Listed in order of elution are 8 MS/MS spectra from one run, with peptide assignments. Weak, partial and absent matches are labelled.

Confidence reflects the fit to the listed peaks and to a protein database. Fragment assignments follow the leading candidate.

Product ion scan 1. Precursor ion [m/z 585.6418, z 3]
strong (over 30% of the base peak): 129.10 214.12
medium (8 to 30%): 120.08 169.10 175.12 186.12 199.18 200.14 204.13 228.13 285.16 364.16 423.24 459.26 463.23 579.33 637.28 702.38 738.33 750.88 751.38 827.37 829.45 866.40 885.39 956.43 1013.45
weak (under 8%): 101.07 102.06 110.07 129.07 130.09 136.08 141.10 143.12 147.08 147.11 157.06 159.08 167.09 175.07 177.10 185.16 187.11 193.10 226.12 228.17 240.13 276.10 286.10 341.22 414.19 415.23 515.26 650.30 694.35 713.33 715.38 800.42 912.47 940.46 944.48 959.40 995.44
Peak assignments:
101.07 → imm(Q)
129.10 → y1-H2O
130.09 → y1-NH3
147.11 → y1
200.14 → y2-H2O
414.19 → b8(2+)
702.38 → y8
713.33 → b7
827.37 → b8
912.47 → a9
940.46 → b9
Sequence: [Carbamidomethyl]-DGRGAAQNIIPASTGAAK, very low; D[Carbamidomethyl]GRGAAQNIIPASTGAAK, very low

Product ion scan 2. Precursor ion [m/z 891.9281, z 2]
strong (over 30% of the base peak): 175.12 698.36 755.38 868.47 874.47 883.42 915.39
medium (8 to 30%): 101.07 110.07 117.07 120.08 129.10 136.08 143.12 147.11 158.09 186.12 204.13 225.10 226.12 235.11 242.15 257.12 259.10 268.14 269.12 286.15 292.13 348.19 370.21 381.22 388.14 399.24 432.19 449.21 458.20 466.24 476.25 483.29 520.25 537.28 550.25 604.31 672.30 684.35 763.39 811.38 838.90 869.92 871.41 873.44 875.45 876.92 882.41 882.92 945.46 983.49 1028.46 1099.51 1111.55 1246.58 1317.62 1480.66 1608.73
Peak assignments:
101.07 → imm(Q)
117.07 → a1
120.08 → imm(F)
136.08 → imm(Y)
158.09 → y1-NH3
175.12 → y1
235.11 → internal AY
259.10 → b2
286.15 → y2-NH3
292.13 → internal YQ
388.14 → b3
449.21 → y3-NH3
458.20 → b7(2+)
466.24 → y3
520.25 → y4-NH3
537.28 → y4
550.25 → b9(2+)
672.30 → b5
684.35 → y5
698.36 → y11(2+)
755.38 → y6
811.38 → y13-NH3(2+)
868.47 → y7
882.92 → precursor-H2O(2+)
883.42 → precursor-NH3(2+)
915.39 → b7
983.49 → y8
1028.46 → b8
1099.51 → b9
1111.55 → y9
1246.58 → b10
1317.62 → b11
1480.66 → b12
1608.73 → b13
Sequence: [Carbamidomethyl]-SNEQRQDIAFAYQR, moderate

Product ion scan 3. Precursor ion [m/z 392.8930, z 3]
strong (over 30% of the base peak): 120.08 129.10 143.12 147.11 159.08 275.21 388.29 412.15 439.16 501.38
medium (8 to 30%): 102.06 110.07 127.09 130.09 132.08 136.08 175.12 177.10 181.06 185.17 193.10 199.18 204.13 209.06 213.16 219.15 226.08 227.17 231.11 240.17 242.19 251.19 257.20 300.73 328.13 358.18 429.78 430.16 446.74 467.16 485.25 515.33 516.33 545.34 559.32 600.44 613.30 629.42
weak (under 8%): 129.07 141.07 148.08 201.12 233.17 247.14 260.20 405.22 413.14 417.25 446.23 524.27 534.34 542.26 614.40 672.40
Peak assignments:
102.06 → a1
120.08 → imm(F)
129.10 → y1-H2O
130.09 → y1-NH3
147.11 → y1
226.08 → b2-H2O
251.19 → y4(2+)
257.20 → y2-H2O
275.21 → y2
300.73 → y5(2+)
388.29 → y3
412.15 → b3-H2O
430.16 → b3
501.38 → y4
600.44 → y5
Sequence: ENE[Carbamidomethyl]FVLIKK, low; [Carbamidomethyl]-ENEFVLIKK, very low

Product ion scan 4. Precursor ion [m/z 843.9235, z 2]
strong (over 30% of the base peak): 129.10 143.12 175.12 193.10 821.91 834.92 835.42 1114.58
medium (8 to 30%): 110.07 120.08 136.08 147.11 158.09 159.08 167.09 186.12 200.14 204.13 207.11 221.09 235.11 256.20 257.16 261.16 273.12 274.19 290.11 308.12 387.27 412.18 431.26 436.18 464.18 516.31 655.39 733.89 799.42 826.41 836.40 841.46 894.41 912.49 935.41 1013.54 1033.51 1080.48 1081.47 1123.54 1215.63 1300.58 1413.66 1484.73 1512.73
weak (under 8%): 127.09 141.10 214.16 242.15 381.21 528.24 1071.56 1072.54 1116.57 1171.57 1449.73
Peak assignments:
120.08 → imm(F)
136.08 → imm(Y)
158.09 → y1-NH3
175.12 → y1
193.10 → a2
207.11 → internal SF-CO
221.09 → b2
235.11 → internal SF
257.16 → y2-NH3
274.19 → y2
290.11 → b3-H2O
308.12 → b3
387.27 → y3
516.31 → y4
655.39 → y5-NH3
733.89 → y12(2+)
834.92 → precursor-H2O(2+)
835.42 → precursor-NH3(2+)
841.46 → y6-NH3
912.49 → y7-NH3
1013.54 → y8-NH3
1114.58 → y9-NH3
1215.63 → y10-NH3
1300.58 → b11
1413.66 → b12
1449.73 → y12-NH3
1484.73 → a13
1512.73 → b13
Sequence: GYSFTTTAE[Carbamidomethyl]REIVR, low

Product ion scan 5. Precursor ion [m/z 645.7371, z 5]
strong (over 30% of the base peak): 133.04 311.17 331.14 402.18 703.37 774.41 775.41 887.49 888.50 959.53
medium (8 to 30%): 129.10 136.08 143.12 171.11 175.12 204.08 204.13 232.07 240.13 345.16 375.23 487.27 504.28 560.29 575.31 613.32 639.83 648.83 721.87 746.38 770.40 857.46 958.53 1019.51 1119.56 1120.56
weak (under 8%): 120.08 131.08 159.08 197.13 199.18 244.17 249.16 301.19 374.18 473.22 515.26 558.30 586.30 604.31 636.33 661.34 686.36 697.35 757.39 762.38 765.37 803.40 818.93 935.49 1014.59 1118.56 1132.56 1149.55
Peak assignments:
136.08 → imm(Y)
175.12 → y1
240.13 → b2-H2O
661.34 → y5
721.87 → y12(2+)
746.38 → b13(2+)
770.40 → y13(2+)
818.93 → y14(2+)
857.46 → y7
1132.56 → y9-NH3
1149.55 → y9
Sequence: T[Formyl]KEELHLVM[Oxidation]TAPPPPPPPVYEPVSYHVR, very low; TKEELHLVM[Oxidation]T[Formyl]APPPPPPPVYEPVSYHVR, very low; TK[Formyl]EELHLVM[Oxidation]TAPPPPPPPVYEPVSYHVR, very low

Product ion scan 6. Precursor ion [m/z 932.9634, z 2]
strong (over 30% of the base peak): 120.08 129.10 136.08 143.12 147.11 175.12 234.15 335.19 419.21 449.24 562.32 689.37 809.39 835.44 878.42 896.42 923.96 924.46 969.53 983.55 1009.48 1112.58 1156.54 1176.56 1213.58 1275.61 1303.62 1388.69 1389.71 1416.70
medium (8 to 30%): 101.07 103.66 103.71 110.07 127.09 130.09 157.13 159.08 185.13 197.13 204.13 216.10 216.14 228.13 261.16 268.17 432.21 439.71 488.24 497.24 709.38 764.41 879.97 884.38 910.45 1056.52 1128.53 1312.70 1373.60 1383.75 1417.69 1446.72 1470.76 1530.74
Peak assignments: no assignments
Sequence: no peptide assigned

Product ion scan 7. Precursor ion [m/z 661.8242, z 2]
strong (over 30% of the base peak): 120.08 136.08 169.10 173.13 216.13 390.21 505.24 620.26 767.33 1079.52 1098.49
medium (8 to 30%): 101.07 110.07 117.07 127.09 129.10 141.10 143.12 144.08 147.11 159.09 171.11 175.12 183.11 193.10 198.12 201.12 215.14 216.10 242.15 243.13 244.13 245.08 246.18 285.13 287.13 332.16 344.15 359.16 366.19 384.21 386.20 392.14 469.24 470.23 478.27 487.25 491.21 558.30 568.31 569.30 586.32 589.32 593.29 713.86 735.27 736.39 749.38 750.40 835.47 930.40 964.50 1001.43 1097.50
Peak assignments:
117.07 → a1
120.08 → imm(F)
129.10 → y1-H2O
147.11 → y1
216.13 → a2
244.13 → b2
246.18 → y2
344.15 → internal VDE
359.16 → b3
392.14 → internal FDE
491.21 → internal DEVF
589.32 → y5
736.39 → y6
964.50 → y8
1079.52 → y9
Sequence: [Carbamidomethyl]-SVDEVFDEVVK, low

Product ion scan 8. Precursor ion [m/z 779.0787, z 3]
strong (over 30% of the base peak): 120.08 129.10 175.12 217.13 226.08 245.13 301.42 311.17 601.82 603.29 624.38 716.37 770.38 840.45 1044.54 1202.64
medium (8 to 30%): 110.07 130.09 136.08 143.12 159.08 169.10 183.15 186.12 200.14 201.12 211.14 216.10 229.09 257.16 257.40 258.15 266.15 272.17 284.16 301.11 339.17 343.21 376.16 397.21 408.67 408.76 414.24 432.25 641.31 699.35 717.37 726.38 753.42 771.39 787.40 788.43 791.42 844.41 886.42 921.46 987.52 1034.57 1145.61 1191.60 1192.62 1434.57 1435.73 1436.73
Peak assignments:
120.08 → imm(F)
169.10 → internal AP
175.12 → y1
183.15 → internal LP-CO
211.14 → internal LP
217.13 → internal PF-CO
229.09 → b2
245.13 → internal PF
272.17 → y2
343.21 → y3
376.16 → b3
414.24 → y4
603.29 → b5
624.38 → y6
699.35 → b6-NH3
716.37 → b6
753.42 → y7
770.38 → b7-NH3
787.40 → b7
840.45 → y8
987.52 → y9
1044.54 → y10
1191.60 → y11
1435.73 → y13
Sequence: [Carbamidomethyl]-NGFLNLALPFFGFSEPLAAPR, low

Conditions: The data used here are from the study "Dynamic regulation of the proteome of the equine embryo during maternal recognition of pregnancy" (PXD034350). Species of origin: Equus caballus. The study examines how the proteome and transcriptome of the equine embryo change during maternal recognition of pregnancy. Embryos were collected by uterine flushing from mares on days 10 to 13 after ovulation, and proteins were compared mainly between small (≤5 mm) and large (≥7 mm) embryos. Digestion enzyme: trypsin. Tandem mass spectra were obtained on Q Exactive HF by means of HCD fragmentation.